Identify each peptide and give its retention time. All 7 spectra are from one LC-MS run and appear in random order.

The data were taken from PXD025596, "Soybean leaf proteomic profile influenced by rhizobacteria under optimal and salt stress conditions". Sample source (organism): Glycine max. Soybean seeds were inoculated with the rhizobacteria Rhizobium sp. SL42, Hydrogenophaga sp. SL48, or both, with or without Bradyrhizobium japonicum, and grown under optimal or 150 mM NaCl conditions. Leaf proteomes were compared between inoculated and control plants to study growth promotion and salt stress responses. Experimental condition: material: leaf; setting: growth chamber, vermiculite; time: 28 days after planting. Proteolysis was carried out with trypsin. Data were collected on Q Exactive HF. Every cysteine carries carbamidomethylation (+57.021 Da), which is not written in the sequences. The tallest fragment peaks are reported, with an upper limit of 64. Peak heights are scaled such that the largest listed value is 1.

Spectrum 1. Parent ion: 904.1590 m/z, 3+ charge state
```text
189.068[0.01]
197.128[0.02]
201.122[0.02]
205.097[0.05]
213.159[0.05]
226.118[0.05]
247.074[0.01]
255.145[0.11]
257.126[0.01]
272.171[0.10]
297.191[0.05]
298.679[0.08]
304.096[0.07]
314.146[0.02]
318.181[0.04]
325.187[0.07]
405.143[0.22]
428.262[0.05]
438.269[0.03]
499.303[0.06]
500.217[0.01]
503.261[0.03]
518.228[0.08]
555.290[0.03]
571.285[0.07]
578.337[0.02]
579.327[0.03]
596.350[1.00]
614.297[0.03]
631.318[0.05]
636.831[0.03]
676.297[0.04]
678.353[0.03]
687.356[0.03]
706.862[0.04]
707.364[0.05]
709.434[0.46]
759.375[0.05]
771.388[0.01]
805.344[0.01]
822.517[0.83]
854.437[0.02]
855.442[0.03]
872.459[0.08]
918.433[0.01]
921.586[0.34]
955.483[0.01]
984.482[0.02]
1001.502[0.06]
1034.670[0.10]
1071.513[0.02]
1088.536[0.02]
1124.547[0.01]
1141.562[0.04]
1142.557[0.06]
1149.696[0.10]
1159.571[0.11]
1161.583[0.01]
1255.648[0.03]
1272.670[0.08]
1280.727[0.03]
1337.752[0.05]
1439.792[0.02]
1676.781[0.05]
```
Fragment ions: 272.171 (y2 +PR) | 428.262 (y4 +GV) | 499.303 (y5 +A) | 596.350 (y6 +P) | 298.679 (y6++) | 709.434 (y7 +I) | 822.517 (y8 +I) | 921.586 (y9 +V) | 1034.670 (y10 +L) | 1149.696 (y11 +D) | 1280.727 (y12 +M) | 1337.752 (y13 +G) | 205.097 (b2 +GF) | 318.181 (b3 +L) | 503.261 (b5 +GQ) | 631.318 (b6 +Q) | 759.375 (b7 +Q) | 872.459 (b8 +L) | 1001.502 (b9 +E) | 1088.536 (b10 +S) | 1159.571 (b11 +A) | 1676.781 (b16) | 255.145 (y2-NH3) | 579.327 (y6-NH3) | 614.297 (b6-NH3) | 855.442 (b8-NH3) | 984.482 (b9-NH3) | 1071.513 (b10-NH3) | 1141.562 (b11-H2O) | 189.068 (int(GM)) | 197.128 (int(VP)) | 213.159 (int(LV)) | 226.118 (int(PAG)) | 247.074 (int(MD)) | 257.126 (int(QQ)) | 304.096 (int(GMD)) | 314.146 (int(GQQ)) | 325.187 (int(PAGV)) | 405.143 (int(TGMD)) | 1142.557 (b11-H2O 13C)
Possible sequences: {"GFLGQQQLESALTGMDLVIIPAGVPR": "99%"}
Recorded at 150.0 min

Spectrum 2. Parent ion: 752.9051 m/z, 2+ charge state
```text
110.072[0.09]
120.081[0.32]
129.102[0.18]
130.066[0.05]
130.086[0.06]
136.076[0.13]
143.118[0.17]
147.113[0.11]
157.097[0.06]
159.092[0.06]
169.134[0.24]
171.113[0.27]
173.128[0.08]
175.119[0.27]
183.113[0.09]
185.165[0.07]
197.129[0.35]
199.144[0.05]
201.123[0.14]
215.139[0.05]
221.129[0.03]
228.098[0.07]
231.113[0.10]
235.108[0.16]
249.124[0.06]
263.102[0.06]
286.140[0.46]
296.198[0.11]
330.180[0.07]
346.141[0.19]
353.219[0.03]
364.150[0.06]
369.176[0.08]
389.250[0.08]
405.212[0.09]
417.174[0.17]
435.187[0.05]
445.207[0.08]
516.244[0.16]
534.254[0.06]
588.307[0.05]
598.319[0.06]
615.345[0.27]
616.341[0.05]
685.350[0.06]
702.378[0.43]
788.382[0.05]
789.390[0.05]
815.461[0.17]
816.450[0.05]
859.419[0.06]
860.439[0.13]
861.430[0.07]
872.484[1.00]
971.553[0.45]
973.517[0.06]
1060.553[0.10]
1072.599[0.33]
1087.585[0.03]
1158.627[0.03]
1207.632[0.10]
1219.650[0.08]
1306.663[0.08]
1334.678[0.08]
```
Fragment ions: 175.119 (y1 +R) | 389.250 (y3 +TL) | 615.345 (y5 +PE) | 702.378 (y6 +S) | 815.461 (y7 +L) | 872.484 (y8 +G) | 971.553 (y9 +V) | 1072.599 (y10 +T) | 171.113 (b2 +VA) | 286.140 (b3 +D) | 534.254 (b5 +FT) | 598.319 (y5-NH3) | 685.350 (y6-NH3) | 516.244 (b5-H2O) | 143.118 (a2) | 129.102 (int(VG-CO)) | 157.097 (int(VG)) | 173.128 (int(TV-CO)) | 183.113 (int(TV-H2O)) | 197.129 (int(TL-H2O)) | 201.123 (int(TV)) | 215.139 (int(TL)) | 221.129 (int(FT-CO)) | 231.113 (int(FT-H2O)) | 235.108 (int(DF-CO)) | 249.124 (int(FT)) | 263.102 (int(DF)) | 346.141 (int(DFT-H2O)) | 364.150 (int(DFT)) | 405.212 (int(FTVG)) | 435.187 (int(ADFT)) | 120.081 (immonium F)
Possible sequences: {"VADFTVGLSPETLR": "99%"}
Recorded at 101.7 min

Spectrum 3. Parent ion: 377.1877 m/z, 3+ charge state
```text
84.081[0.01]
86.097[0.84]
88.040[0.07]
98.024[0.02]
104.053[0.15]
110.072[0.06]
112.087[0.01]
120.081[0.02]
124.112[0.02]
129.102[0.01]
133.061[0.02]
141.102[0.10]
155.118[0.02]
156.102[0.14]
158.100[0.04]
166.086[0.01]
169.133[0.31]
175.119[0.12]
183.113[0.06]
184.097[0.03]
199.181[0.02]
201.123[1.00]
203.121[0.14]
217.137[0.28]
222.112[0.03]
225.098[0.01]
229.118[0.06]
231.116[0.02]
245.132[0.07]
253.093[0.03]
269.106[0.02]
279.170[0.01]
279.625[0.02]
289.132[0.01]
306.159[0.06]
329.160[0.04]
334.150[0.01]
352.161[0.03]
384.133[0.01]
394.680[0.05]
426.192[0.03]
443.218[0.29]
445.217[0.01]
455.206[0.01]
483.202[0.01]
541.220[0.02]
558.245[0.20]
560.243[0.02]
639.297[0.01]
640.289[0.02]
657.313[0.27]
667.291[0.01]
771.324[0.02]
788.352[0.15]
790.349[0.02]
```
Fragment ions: 175.119 (y1 +R) | 306.159 (y2 +M) | 443.218 (y3 +H) | 222.112 (y3++) | 558.245 (y4 +D) | 279.625 (y4++) | 657.313 (y5 +V) | 329.160 (y5++) | 788.352 (y6 +M) | 394.680 (y6++) | 229.118 (b2 +DI) | 289.132 (y2-NH3) | 426.192 (y3-NH3) | 541.220 (y4-NH3) | 639.297 (y5-H2O) | 640.289 (y5-NH3) | 771.324 (y6-NH3) | 88.040 (a1) | 201.123 (a2) | 203.121 (int(MV-CO)) | 217.137 (int(IM-CO)) | 225.098 (int(DH-CO)) | 231.116 (int(MV)) | 245.132 (int(IM)) | 253.093 (int(DH)) | 269.106 (int(HM)) | 352.161 (int(VDH)) | 384.133 (int(DHM)) | 483.202 (int(MVDH)) | 86.097 (immonium L/I) | 104.053 (immonium M) | 110.072 (immonium H) | 112.087 (immonium R-NH3)
Possible sequences: {"DIIMVDHMR": "99%"}
Recorded at 74.7 min

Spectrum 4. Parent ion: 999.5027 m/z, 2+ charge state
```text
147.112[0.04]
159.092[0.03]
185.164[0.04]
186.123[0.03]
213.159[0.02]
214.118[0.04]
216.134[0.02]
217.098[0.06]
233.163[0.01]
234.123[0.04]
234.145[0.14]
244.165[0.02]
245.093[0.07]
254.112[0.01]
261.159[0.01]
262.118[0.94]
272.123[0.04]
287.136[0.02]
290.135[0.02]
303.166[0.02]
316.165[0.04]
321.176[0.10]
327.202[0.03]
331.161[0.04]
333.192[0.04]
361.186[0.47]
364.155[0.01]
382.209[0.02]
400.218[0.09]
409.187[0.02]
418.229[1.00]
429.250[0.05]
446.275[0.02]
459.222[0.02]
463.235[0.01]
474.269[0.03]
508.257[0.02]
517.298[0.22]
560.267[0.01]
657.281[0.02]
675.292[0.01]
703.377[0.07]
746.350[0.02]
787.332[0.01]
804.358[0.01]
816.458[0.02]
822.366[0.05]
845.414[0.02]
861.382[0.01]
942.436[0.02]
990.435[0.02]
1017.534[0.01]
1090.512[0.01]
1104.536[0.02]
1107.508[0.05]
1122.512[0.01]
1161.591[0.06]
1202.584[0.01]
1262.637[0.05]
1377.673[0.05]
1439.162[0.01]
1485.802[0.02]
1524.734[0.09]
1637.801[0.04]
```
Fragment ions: 147.112 (y1 +K) | 234.145 (y2 +S) | 321.176 (y3 +S) | 418.229 (y4 +P) | 517.298 (y5 +V) | 703.377 (y6 +W) | 816.458 (y7 +L) | 1017.534 (y9 +SN) | 1161.591 (y11 +GS) | 1262.637 (y12 +T) | 1377.673 (y13 +D) | 1524.734 (y14 +F) | 1637.801 (y15 +I) | 262.118 (b2 +FN) | 361.186 (b3 +V) | 474.269 (b4 +I) | 216.134 (y2-H2O) | 303.166 (y3-H2O) | 400.218 (y4-H2O) | 245.093 (b2-NH3) | 234.123 (a2) | 333.192 (a3) | 446.275 (a4) | 185.164 (int(VI-CO)) | 186.123 (int(NV-CO)) | 213.159 (int(VI)) | 214.118 (int(NV)) | 233.163 (int(IF-CO)) | 254.112 (int(PSS-H2O)) | 261.159 (int(IF)) | 272.123 (int(PSS)) | 327.202 (int(NVI)) | 159.092 (immonium W)
Possible sequences: {"FNVIFDTGSSNLWVPSSK": "99%"}
Recorded at 114.9 min

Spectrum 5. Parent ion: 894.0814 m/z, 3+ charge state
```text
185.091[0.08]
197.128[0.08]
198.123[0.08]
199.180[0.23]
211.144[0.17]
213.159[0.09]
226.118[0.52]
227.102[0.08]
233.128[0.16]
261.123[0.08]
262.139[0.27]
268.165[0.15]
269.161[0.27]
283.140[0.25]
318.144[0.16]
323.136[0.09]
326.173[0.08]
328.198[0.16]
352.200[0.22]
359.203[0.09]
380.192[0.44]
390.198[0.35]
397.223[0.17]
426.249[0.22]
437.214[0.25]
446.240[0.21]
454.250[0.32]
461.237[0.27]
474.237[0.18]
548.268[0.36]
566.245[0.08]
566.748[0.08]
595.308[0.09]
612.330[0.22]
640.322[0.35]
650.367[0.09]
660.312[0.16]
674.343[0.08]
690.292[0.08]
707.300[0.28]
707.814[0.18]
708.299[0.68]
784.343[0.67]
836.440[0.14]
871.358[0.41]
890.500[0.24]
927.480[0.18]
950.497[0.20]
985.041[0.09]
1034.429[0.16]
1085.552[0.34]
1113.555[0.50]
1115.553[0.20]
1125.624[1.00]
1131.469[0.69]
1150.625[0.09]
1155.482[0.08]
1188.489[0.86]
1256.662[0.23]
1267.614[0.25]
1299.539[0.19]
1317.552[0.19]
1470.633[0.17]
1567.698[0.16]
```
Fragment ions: 262.139 (y2 +DK) | 390.198 (y4 +GA) | 461.237 (y5 +A) | 548.268 (y6 +S) | 708.299 (y7 +C) | 871.358 (y8 +Y) | 1034.429 (y9 +Y) | 1131.469 (y10 +P) | 566.245 (y10++) | 1188.489 (y11 +G) | 707.300 (y13++ +PQ) | 1470.633 (y14 +G) | 1567.698 (y15 +P) | 784.343 (y15++) | 397.223 (b3 +WPL) | 454.250 (b4 +G) | 640.322 (b5 +W) | 836.440 (b7 +PV) | 950.497 (b9 +GG) | 1113.555 (b10 +Y) | 1267.614 (b12 +PG) | 690.292 (y7-H2O) | 1299.539 (y12-NH3) | 426.249 (a4) | 612.330 (a5) | 1085.552 (a10) | 197.128 (int(PV)) | 198.123 (int(PQ-CO)) | 211.144 (int(PL)) | 226.118 (int(PQ)) | 233.128 (int(YP-CO)) | 261.123 (int(YP)) | 268.165 (int(PLG)) | 283.140 (int(GPQ)) | 318.144 (int(GYP)) | 380.192 (int(PGPQ)) | 437.214 (int(PGPQG)) | 474.237 (int(PVGGY)) | 650.367 (int(PLGWPV)) | 566.748 (y10++ 13C)
Possible sequences: {"WPLGWPVGGYPGPQGPYYCSAGADK": "99%"}
Recorded at 115.0 min

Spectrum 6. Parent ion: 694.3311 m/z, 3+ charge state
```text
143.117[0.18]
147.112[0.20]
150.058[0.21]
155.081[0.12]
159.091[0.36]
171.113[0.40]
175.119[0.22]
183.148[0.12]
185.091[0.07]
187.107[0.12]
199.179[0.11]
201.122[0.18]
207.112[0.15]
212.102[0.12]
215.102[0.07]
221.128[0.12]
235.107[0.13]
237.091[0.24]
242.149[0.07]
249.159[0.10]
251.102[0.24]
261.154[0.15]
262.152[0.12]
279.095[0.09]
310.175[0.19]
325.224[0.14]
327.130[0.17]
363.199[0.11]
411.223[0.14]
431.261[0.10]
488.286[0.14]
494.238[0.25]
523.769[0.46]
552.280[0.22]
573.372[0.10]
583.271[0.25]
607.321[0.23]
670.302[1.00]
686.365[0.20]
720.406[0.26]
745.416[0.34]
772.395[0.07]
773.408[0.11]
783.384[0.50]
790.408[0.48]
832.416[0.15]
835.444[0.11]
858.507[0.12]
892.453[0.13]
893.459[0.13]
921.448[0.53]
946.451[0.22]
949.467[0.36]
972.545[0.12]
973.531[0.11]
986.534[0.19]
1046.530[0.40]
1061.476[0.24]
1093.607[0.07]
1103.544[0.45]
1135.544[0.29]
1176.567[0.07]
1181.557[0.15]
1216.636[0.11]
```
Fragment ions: 147.112 (y1 +K) | 310.175 (y2 +Y) | 411.223 (y3 +T) | 583.271 (y5 +GD) | 670.302 (y6 +S) | 783.384 (y7 +L) | 946.451 (y8 +Y) | 1061.476 (y9 +D) | 325.224 (b3 +KPV) | 488.286 (b4 +Y) | 790.408 (b8) | 921.448 (b9 +M) | 1135.544 (b11 +VD) | 772.395 (b8-H2O) | 893.459 (a9)
Possible sequences: {"KPVYSGTGMVDYLSGDTYK": "90%"}
Recorded at 96.2 min

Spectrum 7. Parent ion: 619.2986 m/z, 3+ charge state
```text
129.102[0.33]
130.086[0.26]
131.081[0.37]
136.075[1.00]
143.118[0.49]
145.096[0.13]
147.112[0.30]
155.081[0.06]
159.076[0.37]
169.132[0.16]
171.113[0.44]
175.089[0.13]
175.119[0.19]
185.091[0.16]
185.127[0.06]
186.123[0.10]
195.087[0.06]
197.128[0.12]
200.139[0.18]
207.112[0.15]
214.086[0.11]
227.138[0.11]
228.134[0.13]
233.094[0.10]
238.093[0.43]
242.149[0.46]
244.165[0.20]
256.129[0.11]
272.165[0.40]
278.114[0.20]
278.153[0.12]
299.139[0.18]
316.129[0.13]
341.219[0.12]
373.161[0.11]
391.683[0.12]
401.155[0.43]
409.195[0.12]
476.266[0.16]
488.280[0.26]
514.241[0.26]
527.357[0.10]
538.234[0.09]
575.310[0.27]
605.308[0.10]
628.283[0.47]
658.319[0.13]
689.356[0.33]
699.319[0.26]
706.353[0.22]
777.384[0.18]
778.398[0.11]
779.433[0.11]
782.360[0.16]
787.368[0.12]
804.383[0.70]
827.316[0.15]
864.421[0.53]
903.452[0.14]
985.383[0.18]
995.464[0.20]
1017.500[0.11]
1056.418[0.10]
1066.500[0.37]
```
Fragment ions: 147.112 (y1 +K) | 488.280 (y5) | 575.310 (y6 +S) | 689.356 (y7 +N) | 804.383 (y8 +D) | 903.452 (y9 +V) | 1017.500 (y10 +N) | 159.076 (b2 +SA) | 272.165 (b3 +L) | 129.102 (y1-H2O) | 130.086 (y1-NH3) | 787.368 (y8-NH3) | 658.319 (b7-H2O) | 131.081 (a2) | 244.165 (a3) | 136.075 (immonium Y)
Possible sequences: {"SALMTTAYNVDNSGGNIK": "99%"}
Likely interfering peptide: AVAMSATEGLMR (2+, m/z 618.81): 171.113 (b2) | 175.119 (y1) | 242.149 (b3) | 476.266 (y4) | 605.308 (y5) | 706.353 (y6) | 864.421 (y8) | 995.464 (y9) | 1066.500 (y10)
Recorded at 81.5 min